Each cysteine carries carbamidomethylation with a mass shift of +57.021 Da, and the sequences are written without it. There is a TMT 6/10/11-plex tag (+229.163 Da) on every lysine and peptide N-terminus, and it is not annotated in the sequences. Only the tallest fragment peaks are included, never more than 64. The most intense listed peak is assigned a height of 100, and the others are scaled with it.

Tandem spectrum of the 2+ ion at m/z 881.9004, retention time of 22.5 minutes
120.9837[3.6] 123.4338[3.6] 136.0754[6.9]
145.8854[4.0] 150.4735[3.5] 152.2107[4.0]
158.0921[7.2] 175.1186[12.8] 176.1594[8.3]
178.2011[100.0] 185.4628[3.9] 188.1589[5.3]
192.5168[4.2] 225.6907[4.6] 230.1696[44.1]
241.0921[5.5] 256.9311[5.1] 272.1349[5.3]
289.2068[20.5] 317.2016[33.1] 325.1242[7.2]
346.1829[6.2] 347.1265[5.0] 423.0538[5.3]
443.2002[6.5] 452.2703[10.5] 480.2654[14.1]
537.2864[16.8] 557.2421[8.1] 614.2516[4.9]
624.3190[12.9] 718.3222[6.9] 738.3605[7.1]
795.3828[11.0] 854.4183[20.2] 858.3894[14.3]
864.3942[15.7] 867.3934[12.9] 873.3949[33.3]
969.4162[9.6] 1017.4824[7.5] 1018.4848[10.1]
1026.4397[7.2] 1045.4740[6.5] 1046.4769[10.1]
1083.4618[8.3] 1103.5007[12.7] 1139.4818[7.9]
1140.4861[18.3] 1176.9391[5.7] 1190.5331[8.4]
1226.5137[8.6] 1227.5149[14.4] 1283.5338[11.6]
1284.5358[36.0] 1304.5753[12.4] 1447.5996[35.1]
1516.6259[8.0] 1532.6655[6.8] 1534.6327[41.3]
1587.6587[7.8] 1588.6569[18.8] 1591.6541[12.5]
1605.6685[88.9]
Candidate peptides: {"SYGSGGGSYGSGGGGGGGR": "99%"}
Precursor mass error: -0.4 ppm | Explained intensity: 30% | Cleavages seen: 9 of 18 | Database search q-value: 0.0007 | Protein: Keratin, type II cytoskeletal 1 (KRT1, P04264) | Species: Homo sapiens | Residues the ladder does not order: S8-Y9, G10-G15
Ion assignments: 136.0754 = Imm-Y; 158.0921 = y1-NH3; 175.1186 = y1; 230.1696 = cleaved tag; 272.1349 = y3-NH3; 289.2068 = a1; 317.2016 = b1; 346.1829 = y4; 443.2002 = y6-NH3; 452.2703 = a2; 480.2654 = b2; 537.2864 = b3; 557.2421 = y8-NH3; 624.3190 = b4; 718.3222 = y10; 738.3605 = b6; 795.3828 = b7; 1017.4824 = a9; 1045.4740 = b9; 1139.4818 = y15; 1226.5137 = y16; 1283.5338 = y17

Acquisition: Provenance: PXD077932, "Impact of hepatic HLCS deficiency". The sample under study is from Mus musculus. Proteolysis: trypsin. Setup: Orbitrap Fusion Lumos, HCD.